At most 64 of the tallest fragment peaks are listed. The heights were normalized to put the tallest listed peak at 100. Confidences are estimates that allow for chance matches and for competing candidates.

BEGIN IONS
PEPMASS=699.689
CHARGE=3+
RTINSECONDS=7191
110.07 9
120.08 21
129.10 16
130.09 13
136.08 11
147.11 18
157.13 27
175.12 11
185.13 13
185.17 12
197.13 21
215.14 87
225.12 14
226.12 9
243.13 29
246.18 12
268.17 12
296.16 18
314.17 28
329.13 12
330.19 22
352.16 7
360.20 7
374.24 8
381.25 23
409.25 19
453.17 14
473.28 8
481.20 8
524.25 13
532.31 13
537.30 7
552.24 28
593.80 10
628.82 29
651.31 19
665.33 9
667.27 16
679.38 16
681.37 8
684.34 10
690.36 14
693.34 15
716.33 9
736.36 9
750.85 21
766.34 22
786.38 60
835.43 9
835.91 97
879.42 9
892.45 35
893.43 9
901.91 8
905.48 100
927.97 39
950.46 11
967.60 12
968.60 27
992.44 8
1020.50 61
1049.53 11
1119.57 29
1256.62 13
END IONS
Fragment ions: y1 +K (147.11), y2 +V (246.18), y4 +GA (374.24), y6 +GT (532.31), y7 +F (679.38), y9 +PE (905.48), y10 +D (1020.50), y11 +V (1119.57), y12 +H (1256.62), y12 2+ (628.82), y13 2+ +E (693.34), y14 2+ +D (750.85), y15 2+ +A (786.38), y16 2+ +V (835.91), y17 2+ +I (892.45), y18 2+ +A (927.97), b2 +EL (243.13), b3 +A (314.17), y1-H2O (129.10), y1-NH3 (130.09), y13-H2O 2+ (684.34), b2-H2O (225.12), b3-H2O (296.16), b4-H2O (409.25), a2 (215.14), int LA-CO (157.13), int LA (185.13), int HVD (352.16), int ADEH (453.17), int DEHV (481.20), imm. H (110.07), imm. F (120.08)
Call: ELAIVADEHVDPEFGTGAVK
Chance of being right: 99%
Calculated monoisotopic mass: 2096.0426 Da
Bond coverage: 15 of 19
Residues the ladder does not order: E1-L2, P12-E13, G15-T16, G17-A18

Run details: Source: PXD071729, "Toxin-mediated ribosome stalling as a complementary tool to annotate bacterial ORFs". The origin of the sample is Mycobacterium tuberculosis H37Rv. The proteins were cleaved with trypsin. Which instrument? Orbitrap Eclipse.